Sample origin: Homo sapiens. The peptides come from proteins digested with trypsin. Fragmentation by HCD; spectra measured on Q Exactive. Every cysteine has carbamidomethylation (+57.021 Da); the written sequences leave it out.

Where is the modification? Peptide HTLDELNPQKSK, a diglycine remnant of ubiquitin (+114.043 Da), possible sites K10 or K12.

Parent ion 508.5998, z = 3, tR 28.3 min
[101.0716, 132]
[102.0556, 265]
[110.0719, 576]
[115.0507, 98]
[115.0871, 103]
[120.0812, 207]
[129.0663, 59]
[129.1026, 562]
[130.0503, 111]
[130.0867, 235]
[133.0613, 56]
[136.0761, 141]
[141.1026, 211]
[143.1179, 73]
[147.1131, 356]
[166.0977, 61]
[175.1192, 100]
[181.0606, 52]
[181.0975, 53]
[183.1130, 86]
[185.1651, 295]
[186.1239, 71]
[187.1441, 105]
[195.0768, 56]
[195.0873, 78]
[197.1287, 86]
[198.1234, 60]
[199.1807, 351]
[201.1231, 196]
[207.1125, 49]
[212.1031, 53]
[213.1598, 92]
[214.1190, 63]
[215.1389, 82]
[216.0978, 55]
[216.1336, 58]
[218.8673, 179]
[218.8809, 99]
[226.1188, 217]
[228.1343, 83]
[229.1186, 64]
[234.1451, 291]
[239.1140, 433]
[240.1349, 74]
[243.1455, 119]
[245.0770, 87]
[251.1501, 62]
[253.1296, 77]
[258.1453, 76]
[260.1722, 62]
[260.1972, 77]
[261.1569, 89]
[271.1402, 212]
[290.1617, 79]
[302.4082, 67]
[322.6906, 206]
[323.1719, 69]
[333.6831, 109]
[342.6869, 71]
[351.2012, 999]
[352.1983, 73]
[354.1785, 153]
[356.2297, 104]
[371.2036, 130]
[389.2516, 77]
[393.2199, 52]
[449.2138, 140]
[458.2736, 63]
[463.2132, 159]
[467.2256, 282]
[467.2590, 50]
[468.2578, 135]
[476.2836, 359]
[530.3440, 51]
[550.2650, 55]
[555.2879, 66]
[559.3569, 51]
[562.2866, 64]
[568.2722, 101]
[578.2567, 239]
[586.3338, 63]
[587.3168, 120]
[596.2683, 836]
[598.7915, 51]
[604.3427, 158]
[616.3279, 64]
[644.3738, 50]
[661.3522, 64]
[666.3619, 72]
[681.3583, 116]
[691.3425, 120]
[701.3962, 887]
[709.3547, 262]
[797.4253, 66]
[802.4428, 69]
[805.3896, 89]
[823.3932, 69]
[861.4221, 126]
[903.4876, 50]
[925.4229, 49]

K10 carries the modification: HTLDELNPQK[GG]SK. The assignment to K10 agrees with y1+ at 147.1131 and y2+ at 234.1451, while the assignment to K12 does not.

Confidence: near certain, 99%
Annotation: 351.2012: y5++ | 701.3962: y5+ | 596.2683: b5+ | 110.0719: imm H | 129.1026: y1-H2O+ | 239.1140: b2+ | 476.2836: y3+ | 147.1131: y1+ | 234.1451: y2+ | 467.2256: b4+ | 102.0556: imm E | 709.3547: b6+ | 578.2567: b5-H2O+ | 130.0867: y1-NH3+ | 226.1188: int. PQ | 201.1231: int. LD-CO | 604.3427: y4+ | 449.2138: b4-H2O+ | 468.2578: int. PQK[GG] | 101.0716: imm Q | 371.2036: int. QK[GG] | 587.3168: y4-NH3+ | 691.3425: b6-H2O+ | 681.3583: a6+ | 187.1441: int. TL-CO | 568.2722: a5+ | 805.3896: b7-H2O+ | 245.0770: int. DE | 197.1287: int. TL-H2O | 228.1343: int. LN | 215.1389: int. TL | 352.1983: b3+ | 342.6869: y5-NH3++ | 823.3932: b7+ | 555.2879: int. PQK[GG]S | 797.4253: y6-H2O+ | 229.1186: int. LD | 586.3338: y4-H2O+ | 458.2736: y3-H2O+ | 198.1234: int. PQ-CO | 216.1336: y2-H2O+ | 212.1031: int. NP